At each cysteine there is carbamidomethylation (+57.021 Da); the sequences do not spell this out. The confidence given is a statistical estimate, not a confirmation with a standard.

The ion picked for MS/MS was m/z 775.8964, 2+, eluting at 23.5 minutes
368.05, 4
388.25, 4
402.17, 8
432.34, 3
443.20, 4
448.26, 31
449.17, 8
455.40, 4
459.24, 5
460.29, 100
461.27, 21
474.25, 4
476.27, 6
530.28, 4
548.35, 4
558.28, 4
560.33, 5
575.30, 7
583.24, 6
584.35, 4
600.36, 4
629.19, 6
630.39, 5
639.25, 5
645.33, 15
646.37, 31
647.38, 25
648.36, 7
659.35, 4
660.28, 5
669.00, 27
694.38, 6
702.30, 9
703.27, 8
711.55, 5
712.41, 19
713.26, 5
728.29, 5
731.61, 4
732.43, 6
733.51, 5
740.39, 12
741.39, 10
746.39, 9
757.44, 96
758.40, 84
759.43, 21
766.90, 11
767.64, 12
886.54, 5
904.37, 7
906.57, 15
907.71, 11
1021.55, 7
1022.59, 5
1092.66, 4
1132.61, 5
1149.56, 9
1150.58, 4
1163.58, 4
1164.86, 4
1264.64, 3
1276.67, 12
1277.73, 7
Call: SKADQDKMSTALQK (high)
PTMs: none
Chemical formula: C63H111N19O24S
Monoisotopic mass: 1549.7770 Da
Precursor error: +0.8 ppm
Cleavages seen: 10 of 13
Residues whose order the peaks leave open: K2-A3, K7-M8, Q13-K14
Marked peaks:
y3: 388.25
y4: 459.24
y5: 560.33
y6: 647.38
y8: 906.57
y9: 1021.55
y10: 1149.56
y10 2+: 575.30
y11: 1264.64
y13 2+: 732.43
b4: 402.17
b5: 530.28
b6: 645.33
b8: 904.37
b10: 1092.66
b11: 1163.58
b12: 1276.67
y10-NH3: 1132.61
precursor-H2O 2+: 766.90
y6 13C: 648.36
y9 13C: 1022.59
y10 13C: 1150.58
b12 13C: 1277.73

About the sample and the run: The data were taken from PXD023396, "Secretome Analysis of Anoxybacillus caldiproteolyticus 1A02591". Organism(s): Thermaerobacillus caldiproteolyticus. Secreted proteases of a thermophilic deep-sea hydrothermal vent bacterium were surveyed to understand its role in organic nitrogen degradation. The strain was grown in casein medium and the culture supernatant proteome was analysed in a single run. Sample conditions: strain: 1A02591; material: culture supernatant (secretome); medium: casein medium (0.3% casein, 0.2% yeast extract, artificial seawater, pH 7.5); time: 12 h growth at 55°C; extract: TCA/acetone precipitated proteins, trypsin digest; genome: JAEILW000000000. Digestion protease: trypsin. MS instrument: LTQ Orbitrap Elite | fragmentation: CID. Fragment tolerance: 0.5 m/z.